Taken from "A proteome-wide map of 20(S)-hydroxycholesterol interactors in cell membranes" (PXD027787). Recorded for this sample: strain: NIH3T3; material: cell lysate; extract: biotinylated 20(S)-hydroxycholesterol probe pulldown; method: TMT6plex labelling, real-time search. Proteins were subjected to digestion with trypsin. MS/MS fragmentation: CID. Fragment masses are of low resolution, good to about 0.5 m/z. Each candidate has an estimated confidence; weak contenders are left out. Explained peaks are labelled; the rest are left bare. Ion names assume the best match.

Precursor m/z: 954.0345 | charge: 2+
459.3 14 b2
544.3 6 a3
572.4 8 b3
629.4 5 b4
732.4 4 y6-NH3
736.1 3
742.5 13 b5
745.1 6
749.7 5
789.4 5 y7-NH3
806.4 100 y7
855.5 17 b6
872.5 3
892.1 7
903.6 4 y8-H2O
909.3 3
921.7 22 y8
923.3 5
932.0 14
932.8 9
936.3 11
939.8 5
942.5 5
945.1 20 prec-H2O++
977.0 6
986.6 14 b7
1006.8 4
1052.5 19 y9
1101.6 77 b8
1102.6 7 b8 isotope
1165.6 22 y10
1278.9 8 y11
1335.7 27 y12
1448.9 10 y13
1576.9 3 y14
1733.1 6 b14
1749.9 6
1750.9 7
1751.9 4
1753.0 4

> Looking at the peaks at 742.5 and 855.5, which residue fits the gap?
The distance between the peaks is 113.0, which fits the residue mass of leucine or isoleucine (L/I), 113.1.

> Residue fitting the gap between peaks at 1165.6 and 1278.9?
gap=113.3; residue=leucine or isoleucine (L/I); residue mass=113.1

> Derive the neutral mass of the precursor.
A neutral mass of 1906.054 Da follows from (m/z − 1.00728) × 2.

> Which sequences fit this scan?
[+229.1629]-TQLGLLMDGFNSLLR, probability 99%

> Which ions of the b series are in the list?
b2, b3, b4, b5, b6, b7, b8 and b14.

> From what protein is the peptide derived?
Phosphatidylinositol-3-phosphatase SAC1 (Sacm1l, Q9EP69), residues 466 to 480.

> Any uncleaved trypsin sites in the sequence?
No missed sites.

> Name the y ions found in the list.
y7, y8, y9, y10, y11, y12, y13 and y14.